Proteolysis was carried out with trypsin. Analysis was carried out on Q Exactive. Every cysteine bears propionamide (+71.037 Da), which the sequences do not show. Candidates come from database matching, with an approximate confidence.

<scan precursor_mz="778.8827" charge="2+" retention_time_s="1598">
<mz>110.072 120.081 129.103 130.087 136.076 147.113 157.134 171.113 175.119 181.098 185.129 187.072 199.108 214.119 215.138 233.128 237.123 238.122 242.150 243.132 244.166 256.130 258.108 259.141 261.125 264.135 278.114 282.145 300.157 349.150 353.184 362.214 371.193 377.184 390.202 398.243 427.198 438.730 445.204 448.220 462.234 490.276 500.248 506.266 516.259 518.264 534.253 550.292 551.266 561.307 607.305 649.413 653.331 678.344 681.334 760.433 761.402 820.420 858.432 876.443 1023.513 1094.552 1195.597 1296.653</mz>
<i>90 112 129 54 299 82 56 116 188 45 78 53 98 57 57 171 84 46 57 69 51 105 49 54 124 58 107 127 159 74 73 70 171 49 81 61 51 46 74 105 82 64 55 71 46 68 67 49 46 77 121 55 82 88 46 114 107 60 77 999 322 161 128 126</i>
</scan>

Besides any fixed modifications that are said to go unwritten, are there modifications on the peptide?
No modification to report.

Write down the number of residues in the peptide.
The peptide has 16 residues.

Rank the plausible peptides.
YPTTAFPTAGSTSGAK, 99%

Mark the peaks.
120.081 → immonium F
129.103 → y1-H2O
130.087 → y1-NH3
136.076 → immonium Y
147.113 → y1
171.113 → internal PT-CO
181.098 → internal PT-H2O
199.108 → internal PT
233.128 → a2
261.125 → b2
282.145 → internal PTT-H2O
300.157 → internal PTT
371.193 → internal PTTA
390.202 → y9++
438.730 → y10++
445.204 → b4-H2O
506.266 → a5
518.264 → internal PTTAF
534.253 → b5
550.292 → y6
607.305 → y7
653.331 → a6
678.344 → y8
681.334 → b6
858.432 → y10-H2O
876.443 → y10
1023.513 → y11
1094.552 → y12
1195.597 → y13
1296.653 → y14

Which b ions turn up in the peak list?
b2, b5 and b6.

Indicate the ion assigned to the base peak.
The peak at m/z 876.443 belongs to y10, i.e. the last 10 residues (PTAGSTSGAK), charge 1+.